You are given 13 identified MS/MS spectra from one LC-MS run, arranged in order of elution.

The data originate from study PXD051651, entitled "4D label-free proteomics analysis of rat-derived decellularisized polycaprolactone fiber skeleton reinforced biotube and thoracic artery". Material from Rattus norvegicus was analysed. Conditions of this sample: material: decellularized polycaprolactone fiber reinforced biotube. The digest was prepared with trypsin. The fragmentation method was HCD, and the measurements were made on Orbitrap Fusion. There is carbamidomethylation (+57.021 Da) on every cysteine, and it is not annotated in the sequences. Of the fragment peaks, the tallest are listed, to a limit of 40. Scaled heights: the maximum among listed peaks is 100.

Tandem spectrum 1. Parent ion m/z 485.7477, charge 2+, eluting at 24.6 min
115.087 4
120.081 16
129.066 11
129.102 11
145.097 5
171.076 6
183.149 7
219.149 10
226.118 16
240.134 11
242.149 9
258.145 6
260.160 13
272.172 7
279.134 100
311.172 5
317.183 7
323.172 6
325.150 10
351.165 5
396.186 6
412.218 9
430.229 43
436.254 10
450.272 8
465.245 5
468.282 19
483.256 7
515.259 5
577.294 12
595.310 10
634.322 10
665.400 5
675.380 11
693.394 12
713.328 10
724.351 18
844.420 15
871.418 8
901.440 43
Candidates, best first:
1) VFEWHPR (strong, 90%)
Peak labels: 120.081: Imm-F | 219.149: a2 | 272.172: y2 | 595.310: y4 | 724.351: y5 | 871.418: y6

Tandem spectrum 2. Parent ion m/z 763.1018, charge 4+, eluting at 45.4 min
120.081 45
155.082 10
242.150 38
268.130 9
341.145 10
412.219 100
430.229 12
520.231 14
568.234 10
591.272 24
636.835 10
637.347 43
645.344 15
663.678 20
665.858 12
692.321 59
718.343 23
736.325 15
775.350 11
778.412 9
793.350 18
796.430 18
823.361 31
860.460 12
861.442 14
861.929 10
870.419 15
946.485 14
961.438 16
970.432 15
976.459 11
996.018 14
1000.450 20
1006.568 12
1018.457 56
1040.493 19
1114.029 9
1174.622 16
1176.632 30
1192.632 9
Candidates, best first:
1) SQEM(+15.99)VHLVNKEPTETPDQFMTADETR (strong, 90%)
Peak labels: 120.081: Imm-F | 341.145: internal PDQ | 520.231: y4 | 591.272: y5 | 692.321: y6 | 823.361: y7 | 870.419: b15^2 | 970.432: y8 | 976.459: b17^2 | 1040.493: b18^2 | 1114.029: b19^2

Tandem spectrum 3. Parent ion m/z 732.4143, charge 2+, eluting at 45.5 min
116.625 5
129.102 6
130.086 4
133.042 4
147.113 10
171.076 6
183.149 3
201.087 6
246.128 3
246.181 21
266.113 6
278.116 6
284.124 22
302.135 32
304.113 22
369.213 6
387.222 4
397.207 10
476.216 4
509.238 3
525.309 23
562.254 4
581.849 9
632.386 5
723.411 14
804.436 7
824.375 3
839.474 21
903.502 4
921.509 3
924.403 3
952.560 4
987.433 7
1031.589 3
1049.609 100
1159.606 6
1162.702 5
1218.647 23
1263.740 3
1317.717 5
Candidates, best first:
1) EATLPLPRPQDVK (very strong, 99%)
Peak labels: 129.102: y1-H2O | 130.086: y1-NH3 | 147.113: y1 | 201.087: b2 | 246.181: y2 | 284.124: b3-H2O | 302.135: b3 | 397.207: b4-H2O | 525.309: y9^2 | 581.849: y10^2 | 723.411: prec-H2O^2 | 839.474: y7 | 952.560: y8 | 1049.609: y9 | 1162.702: y10 | 1218.647: b11 | 1263.740: y11 | 1317.717: b12

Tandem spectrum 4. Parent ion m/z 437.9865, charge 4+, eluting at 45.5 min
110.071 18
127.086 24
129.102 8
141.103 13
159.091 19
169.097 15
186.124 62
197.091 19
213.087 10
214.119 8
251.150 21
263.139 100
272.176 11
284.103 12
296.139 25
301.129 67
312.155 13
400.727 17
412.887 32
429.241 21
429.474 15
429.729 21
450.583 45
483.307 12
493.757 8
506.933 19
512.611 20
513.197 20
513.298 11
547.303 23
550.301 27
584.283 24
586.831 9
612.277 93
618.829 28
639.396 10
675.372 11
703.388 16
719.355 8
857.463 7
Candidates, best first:
1) NVWLHLEGPGVM(+15.99)RPK (very strong, 99%)
Peak labels: 110.071: Imm-H | 129.102: y1-H2O | 159.091: Imm-W | 186.124: a2 | 197.091: b2-NH3 | 214.119: b2 | 251.150: internal LH | 400.727: y7^2 | 412.887: y11^3 | 429.241: y8^2 | 450.583: y12^3 | 483.307: y4-CH4SO | 493.757: y9^2 | 512.611: y13^3 | 547.303: y4 | 550.301: y10^2 | 586.831: y11-CH4SO^2 | 618.829: y11^2 | 639.396: y6-CH4SO | 675.372: y12^2 | 703.388: y6 | 857.463: y8

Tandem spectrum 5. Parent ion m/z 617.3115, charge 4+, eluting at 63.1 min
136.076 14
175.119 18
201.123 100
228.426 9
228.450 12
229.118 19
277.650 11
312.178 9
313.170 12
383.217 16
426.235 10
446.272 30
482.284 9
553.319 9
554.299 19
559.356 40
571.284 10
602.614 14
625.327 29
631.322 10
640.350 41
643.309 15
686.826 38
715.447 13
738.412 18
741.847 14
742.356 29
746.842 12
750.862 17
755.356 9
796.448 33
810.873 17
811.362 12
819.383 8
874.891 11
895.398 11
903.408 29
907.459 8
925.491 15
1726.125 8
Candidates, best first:
1) DLPTVQQALQSGSSEEGVSAVAHR (very strong, 99%)
Peak labels: 175.119: y1 | 201.123: a2 | 229.118: b2 | 312.178: y2 | 383.217: y3 | 426.235: internal PTVQ | 482.284: y4 | 553.319: y5 | 571.284: y11^2 | 625.327: internal PTVQQA | 640.350: y6 | 643.309: y13^2 | 686.826: y14^2 | 741.847: y15-H2O^2 | 742.356: y15-NH3^2 | 750.862: y15^2 | 796.448: y8 | 925.491: y9
Probably mixed in: TRPEFYLNSHMDQQGVISAIR [z=4] - 446.272: y4 | 559.356: y5 | 631.322: b5 | 715.447: y7

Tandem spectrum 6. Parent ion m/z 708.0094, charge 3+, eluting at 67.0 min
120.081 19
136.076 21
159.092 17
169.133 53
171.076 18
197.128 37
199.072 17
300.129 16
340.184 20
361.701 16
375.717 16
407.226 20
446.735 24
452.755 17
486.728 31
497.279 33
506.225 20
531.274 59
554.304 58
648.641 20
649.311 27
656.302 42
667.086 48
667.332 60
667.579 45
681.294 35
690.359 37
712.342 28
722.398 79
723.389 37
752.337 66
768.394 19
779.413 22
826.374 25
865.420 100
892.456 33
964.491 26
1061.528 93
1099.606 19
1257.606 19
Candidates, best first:
1) YGVGEPLESEPVIACNPYK (strong, 90%)
Peak labels: 136.076: Imm-Y | 340.184: internal EPL | 407.226: y3 | 506.225: b5 | 531.274: y9^2 | 681.294: y5 | 752.337: y6 | 865.420: y7 | 964.491: y8 | 1061.528: y9 | 1257.606: b12

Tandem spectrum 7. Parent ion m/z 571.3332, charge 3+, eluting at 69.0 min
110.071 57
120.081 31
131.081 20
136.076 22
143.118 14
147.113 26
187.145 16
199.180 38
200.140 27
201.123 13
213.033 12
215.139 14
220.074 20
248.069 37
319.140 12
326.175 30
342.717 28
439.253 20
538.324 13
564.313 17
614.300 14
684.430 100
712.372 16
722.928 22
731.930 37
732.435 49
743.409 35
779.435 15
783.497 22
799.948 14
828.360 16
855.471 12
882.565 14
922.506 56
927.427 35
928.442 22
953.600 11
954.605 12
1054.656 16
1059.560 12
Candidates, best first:
1) LLDLVVHPIPQPSQR (strong, 90%)
Peak labels: 110.071: Imm-H | 199.180: a2 | 712.372: y6 | 743.409: y13^2 | 799.948: y14^2 | 922.506: y8 | 1059.560: y9

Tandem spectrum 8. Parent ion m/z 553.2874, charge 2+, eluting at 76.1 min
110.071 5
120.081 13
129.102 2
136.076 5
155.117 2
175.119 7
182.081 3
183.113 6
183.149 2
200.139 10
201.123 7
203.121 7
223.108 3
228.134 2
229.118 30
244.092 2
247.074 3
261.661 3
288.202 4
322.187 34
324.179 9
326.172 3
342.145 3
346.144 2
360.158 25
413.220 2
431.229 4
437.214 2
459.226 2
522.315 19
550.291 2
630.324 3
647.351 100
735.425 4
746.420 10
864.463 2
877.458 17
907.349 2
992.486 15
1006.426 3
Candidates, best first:
1) IDMVPIDFR (very strong, 99%)
Peak labels: 120.081: Imm-F | 175.119: y1 | 201.123: a2 | 229.118: b2 | 247.074: internal DM | 322.187: y2 | 324.179: y5^2 | 326.172: internal PID | 342.145: b3-H2O | 346.144: internal DMV | 360.158: b3 | 431.229: a4 | 437.214: y3 | 459.226: b4 | 630.324: y5-NH3 | 647.351: y5 | 746.420: y6 | 877.458: y7 | 992.486: y8

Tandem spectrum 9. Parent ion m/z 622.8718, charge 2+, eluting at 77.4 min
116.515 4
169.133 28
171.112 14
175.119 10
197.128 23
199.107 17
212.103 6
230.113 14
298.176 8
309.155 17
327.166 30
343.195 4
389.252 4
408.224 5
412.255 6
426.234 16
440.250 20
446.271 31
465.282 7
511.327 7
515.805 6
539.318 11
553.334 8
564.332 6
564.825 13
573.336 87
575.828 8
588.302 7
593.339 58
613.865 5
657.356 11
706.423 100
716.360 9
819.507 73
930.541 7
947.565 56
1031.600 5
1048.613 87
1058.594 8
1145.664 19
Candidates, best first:
1) VPTQILFGTLR (very strong, 99%)
Peak labels: 169.133: a2 | 171.112: internal PT-CO | 175.119: y1 | 197.128: b2 | 199.107: internal PT | 212.103: internal TQ-H2O | 230.113: internal TQ | 298.176: b3 | 309.155: internal PTQ-H2O | 327.166: internal PTQ | 343.195: internal TQI | 389.252: y3 | 408.224: b4-H2O | 426.234: b4 | 440.250: internal PTQI | 446.271: y4 | 465.282: y8-H2O^2 | 515.805: y9-H2O^2 | 539.318: b5 | 553.334: internal PTQIL | 564.332: y10-H2O^2 | 564.825: y10-NH3^2 | 573.336: y10^2 | 593.339: y5 | 613.865: prec-H2O^2 | 706.423: y6 | 819.507: y7 | 930.541: y8-NH3 | 947.565: y8 | 1048.613: y9 | 1145.664: y10

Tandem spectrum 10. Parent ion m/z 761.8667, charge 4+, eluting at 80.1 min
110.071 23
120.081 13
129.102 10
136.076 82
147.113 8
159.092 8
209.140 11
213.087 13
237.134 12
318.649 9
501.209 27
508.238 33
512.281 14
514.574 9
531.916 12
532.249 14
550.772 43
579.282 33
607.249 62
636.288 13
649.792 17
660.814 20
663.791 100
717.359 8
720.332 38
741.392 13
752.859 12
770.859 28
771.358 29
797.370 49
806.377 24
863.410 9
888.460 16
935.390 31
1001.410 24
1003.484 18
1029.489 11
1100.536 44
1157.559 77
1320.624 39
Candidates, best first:
1) HVFDHYSDPDLLTALYGPDFTQHLDK (very strong, 99%)
Peak labels: 110.071: Imm-H | 120.081: Imm-F | 129.102: y1-H2O | 136.076: Imm-Y | 147.113: y1 | 209.140: a2 | 213.087: internal DP | 237.134: b2 | 318.649: b5^2 | 501.209: b8^2 | 512.281: y4 | 550.772: y9^2 | 579.282: y10^2 | 607.249: b10^2 | 636.288: b5 | 660.814: y11^2 | 663.791: b11^2 | 717.359: y12^2 | 720.332: b12^2 | 741.392: y6 | 770.859: b13^2 | 771.358: b13^2 iso1 | 797.370: b14-H2O^2 | 806.377: b14^2 | 888.460: y7 | 1001.410: b8 | 1003.484: y8 | 1100.536: y9 | 1157.559: y10 | 1320.624: y11

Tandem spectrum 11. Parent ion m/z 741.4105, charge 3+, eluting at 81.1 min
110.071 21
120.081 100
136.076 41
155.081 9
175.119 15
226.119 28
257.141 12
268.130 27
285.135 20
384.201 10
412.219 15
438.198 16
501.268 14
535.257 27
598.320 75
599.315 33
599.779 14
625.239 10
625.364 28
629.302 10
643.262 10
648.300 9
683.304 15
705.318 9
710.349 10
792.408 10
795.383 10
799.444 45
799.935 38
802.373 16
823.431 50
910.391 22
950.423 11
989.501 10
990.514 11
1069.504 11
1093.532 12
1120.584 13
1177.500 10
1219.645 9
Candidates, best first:
1) HFVLQPPAIVTQVM(+15.99)EVNKR (strong, 90%)
Peak labels: 110.071: Imm-H | 120.081: Imm-F | 175.119: y1 | 257.141: a2 | 285.135: b2 | 384.201: b3 | 501.268: y8-H2O^2 | 792.408: y6 | 799.444: y14^2 | 1120.584: y9 | 1219.645: y10

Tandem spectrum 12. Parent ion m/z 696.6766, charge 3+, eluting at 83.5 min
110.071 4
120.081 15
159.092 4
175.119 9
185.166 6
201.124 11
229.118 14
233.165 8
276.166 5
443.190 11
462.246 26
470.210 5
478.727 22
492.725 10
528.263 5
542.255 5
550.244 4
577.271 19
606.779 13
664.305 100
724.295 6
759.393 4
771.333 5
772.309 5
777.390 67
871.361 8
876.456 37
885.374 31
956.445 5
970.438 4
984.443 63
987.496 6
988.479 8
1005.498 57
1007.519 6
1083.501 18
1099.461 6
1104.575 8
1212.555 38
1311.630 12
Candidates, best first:
1) IFEDHENVVEVLSDWTR (strong, 90%)
Peak labels: 110.071: Imm-H | 120.081: Imm-F | 159.092: Imm-W | 175.119: y1 | 201.124: internal LS | 229.118: internal VE | 233.165: a2 | 276.166: y2 | 443.190: b7^2 | 462.246: y3 | 492.725: b8^2 | 542.255: b9^2 | 577.271: y4 | 606.779: b10^2 | 664.305: y5 | 771.333: b6 | 777.390: y6 | 876.456: y7 | 885.374: b7 | 956.445: a8 | 984.443: b8 | 987.496: y8-H2O | 988.479: y8-NH3 | 1005.498: y8 | 1083.501: b9 | 1104.575: y9 | 1212.555: b10 | 1311.630: b11

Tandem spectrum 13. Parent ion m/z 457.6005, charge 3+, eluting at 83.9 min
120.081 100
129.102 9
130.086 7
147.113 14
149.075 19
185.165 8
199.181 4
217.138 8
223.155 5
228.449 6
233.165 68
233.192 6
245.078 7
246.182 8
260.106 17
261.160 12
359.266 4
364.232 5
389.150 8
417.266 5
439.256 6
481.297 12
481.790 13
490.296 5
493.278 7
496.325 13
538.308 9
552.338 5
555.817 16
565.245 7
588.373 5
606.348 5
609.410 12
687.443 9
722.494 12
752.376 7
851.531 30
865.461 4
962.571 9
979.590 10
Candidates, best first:
1) FIMQELLHIVK (very strong, 99%)
Peak labels: 120.081: Imm-F | 129.102: y1-H2O | 130.086: y1-NH3 | 147.113: y1 | 233.165: a2 | 246.182: y2 | 260.106: internal MQ | 261.160: b2 | 359.266: y3 | 364.232: internal LLH | 389.150: internal MQE | 417.266: y7-H2O^2 | 481.297: y8-H2O^2 | 481.790: y8-NH3^2 | 490.296: y8^2 | 493.278: internal ELLH | 496.325: y4 | 555.817: y9^2 | 609.410: y5 | 722.494: y6 | 851.531: y7 | 962.571: y8-NH3 | 979.590: y8